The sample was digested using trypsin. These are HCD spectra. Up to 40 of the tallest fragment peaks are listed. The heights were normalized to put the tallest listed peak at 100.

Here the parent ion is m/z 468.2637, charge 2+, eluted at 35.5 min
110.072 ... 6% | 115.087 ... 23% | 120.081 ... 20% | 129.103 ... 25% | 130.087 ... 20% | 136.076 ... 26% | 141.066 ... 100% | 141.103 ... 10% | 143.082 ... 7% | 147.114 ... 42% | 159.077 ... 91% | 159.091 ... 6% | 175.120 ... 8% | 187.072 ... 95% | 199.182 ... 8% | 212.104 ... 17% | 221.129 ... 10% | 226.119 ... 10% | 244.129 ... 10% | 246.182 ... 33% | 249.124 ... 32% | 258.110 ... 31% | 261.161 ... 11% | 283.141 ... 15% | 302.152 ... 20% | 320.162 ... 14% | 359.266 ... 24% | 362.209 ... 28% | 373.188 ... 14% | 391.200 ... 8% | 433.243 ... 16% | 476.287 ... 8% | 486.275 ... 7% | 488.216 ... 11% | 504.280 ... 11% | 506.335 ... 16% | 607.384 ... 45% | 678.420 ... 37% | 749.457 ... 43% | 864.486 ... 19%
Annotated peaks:
147.11 y1 +K
246.18 y2 +V
359.27 y3 +L
506.34 y4 +F
607.38 y5 +T
678.42 y6 +A
749.46 y7 +A
864.49 y8 +D
187.07 b2 +AD
258.11 b3 +A
129.10 y1-H2O
130.09 y1-NH3
159.08 a2
115.09 AA-CO internal
143.08 AA internal
221.13 TF-CO internal
226.12 AAT-H2O internal
244.13 AAT internal
249.12 TF internal
261.16 FL internal
302.15 ATF-H2O internal
320.16 ATF internal
362.21 TFL internal
391.20 AATF internal
433.24 ATFL internal
120.08 immonium F
What it could be:
1) ADAATFLVK 99%
Modified residues: none; Explained intensity: 75%; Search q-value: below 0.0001; Precursor neutral mass: 934.513 Da; Order taken from the database: none